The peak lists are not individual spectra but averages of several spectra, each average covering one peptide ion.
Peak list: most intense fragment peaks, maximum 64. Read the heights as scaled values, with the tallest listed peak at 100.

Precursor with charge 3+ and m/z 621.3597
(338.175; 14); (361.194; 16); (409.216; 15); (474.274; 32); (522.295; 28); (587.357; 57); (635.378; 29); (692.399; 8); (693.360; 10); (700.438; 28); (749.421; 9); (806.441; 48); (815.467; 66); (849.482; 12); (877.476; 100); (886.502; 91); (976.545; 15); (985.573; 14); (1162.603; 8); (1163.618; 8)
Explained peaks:
361.194: y2
474.274: y3
587.357: y4
700.438: y5
815.467: y6
886.502: y7
985.573: y8
338.175: b3
409.216: b4
522.295: b5
635.378: b6
692.399: b7
749.421: b8
806.441: b9
877.476: b10
976.545: b11
1162.603: b13
849.482: a10
1163.618: b13 13C
First choice: SLHALLGGGAVADLLLWR
Assignment confidence: 99%
Other contenders: none found
Modifications: none
Formula: C86H140N24O22
Intensity explained: 98%
Cleavages seen: 14 of 17
Stretches of unproven order: S1-H3, W17-R18

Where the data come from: The sample material stems from Zea mays. Fragmentation was done with CID.